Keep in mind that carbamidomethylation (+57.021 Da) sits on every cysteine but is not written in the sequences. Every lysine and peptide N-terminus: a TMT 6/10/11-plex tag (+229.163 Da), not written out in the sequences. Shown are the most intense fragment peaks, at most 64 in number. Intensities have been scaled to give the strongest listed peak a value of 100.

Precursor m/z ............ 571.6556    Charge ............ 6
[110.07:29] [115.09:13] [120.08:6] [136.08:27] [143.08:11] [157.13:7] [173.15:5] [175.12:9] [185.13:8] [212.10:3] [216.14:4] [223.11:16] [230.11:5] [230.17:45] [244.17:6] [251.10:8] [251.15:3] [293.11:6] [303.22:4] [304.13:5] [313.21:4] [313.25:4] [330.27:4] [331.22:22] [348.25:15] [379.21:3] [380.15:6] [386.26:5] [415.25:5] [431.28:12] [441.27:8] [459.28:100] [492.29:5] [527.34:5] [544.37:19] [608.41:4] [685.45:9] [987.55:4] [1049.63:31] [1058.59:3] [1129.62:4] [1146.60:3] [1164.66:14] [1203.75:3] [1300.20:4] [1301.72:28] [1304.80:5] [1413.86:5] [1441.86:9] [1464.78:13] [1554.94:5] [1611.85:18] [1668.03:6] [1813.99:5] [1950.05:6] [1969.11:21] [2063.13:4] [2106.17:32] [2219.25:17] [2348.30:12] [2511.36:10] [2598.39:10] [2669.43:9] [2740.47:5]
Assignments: {"y1 +R": 175.12, "y3 +FG": 379.21, "y4 +I": 492.29, "y7 +AKE": 1049.63, "y8 +D": 1164.66, "y9 +H": 1301.72, "y10 +Y": 1464.78, "y11 +F": 1611.85, "y12 +K": 1969.11, "y13 +H": 2106.17, "y14 +L": 2219.25, "y15 +E": 2348.30, "y16 +Y": 2511.36, "y17 +S": 2598.39, "y18 +A": 2669.43, "y19 +A": 2740.47, "b1 +T": 331.22, "b2 +Q": 459.28, "b4 +IL": 685.45, "b2-H2O": 441.27, "a1": 303.22, "a2": 431.28, "a3": 544.37, "internal AA-CO": 115.09, "internal AA": 143.08, "internal LA-CO": 157.13, "internal LA": 185.13, "internal AAS-H2O": 212.10, "internal SY-CO": 223.11, "internal AAS": 230.11, "internal SY": 251.10, "internal LH": 251.15, "internal YE": 293.11, "internal SYE": 380.15, "internal LHK": 608.41, "imm(H)": 110.07, "imm(F)": 120.08, "imm(Y)": 136.08, "cleaved tag": 230.17}
Candidate peptides:
1. TQILAASYELHKFYHDAKEIFGR (prob. 0.99)
PTMs: only the fixed ones; Formula: C151[13C]12H249N36[15N]3O41; Mass error: -0.4 ppm; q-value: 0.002; Source protein: Spectrin beta chain, non-erythrocytic 1 (SPTBN1, Q01082); Residues: 1798-1820; Organism: Homo sapiens; Order not shown by the fragments: A17-E19, F21-G22

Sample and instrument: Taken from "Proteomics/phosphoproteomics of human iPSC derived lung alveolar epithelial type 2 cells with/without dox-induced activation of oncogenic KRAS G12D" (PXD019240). Material from Homo sapiens was analysed. Sample details: strain: iPSC line with NKX2-1 GFP and SFTPC tdTomato reporters; material: iPSC-derived alveolar epithelial type 2 cells; genotype: doxycycline-inducible KRAS G12D in AAVS1; extract: whole proteome; tmt mix: doxycycline vs vehicle. Digestion of the proteins employed trypsin. Mass spectrometer used: Q Exactive HF-X. Fragments with a clear isotope pattern were recalculated as singly charged ions.